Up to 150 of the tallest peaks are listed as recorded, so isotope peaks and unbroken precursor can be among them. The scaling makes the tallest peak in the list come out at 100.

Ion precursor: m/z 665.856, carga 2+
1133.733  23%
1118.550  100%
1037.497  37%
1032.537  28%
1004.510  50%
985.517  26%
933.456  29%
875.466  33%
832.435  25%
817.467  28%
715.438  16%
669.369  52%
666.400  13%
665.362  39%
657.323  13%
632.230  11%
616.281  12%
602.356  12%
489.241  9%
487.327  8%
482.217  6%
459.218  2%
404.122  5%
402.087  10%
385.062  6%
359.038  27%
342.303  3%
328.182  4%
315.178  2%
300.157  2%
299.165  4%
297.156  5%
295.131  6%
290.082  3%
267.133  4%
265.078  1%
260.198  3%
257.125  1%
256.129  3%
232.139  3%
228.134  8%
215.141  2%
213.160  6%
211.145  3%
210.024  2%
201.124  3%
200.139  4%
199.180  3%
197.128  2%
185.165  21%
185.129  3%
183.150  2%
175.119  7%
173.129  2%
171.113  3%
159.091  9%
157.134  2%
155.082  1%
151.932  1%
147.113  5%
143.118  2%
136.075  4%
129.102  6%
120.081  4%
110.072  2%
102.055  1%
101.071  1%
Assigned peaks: [(102.06, "Imm-E"), (129.10, "y1-18"), (147.11, "y1"), (185.17, "a2"), (213.16, "b2"), (260.20, "y2"), (404.12, "int. NEC(cam)"), (487.33, "y4"), (602.36, "y5"), (616.28, "b5"), (715.44, "y6"), (875.47, "y7"), (1004.51, "y8"), (1118.55, "y9")]
Proposed peptides:
1) VINEC(cam)LDNLIK | firm, 99%
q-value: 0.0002
Organism: Chlamydomonas reinhardtii
Measured neutral mass: 1329.697 Da
Order not fixed by the main ion series: V1-I2, N8-L9

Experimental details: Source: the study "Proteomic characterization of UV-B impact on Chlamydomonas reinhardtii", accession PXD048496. The biological source of the sample is Chlamydomonas reinhardtii. Recorded for this sample: material: cells, membrane-enriched pellet; treatment: UV-B; time: 16 h; medium: High Salt Medium. The enzyme used for digestion was trypsin. The instrument used was Q Exactive HF.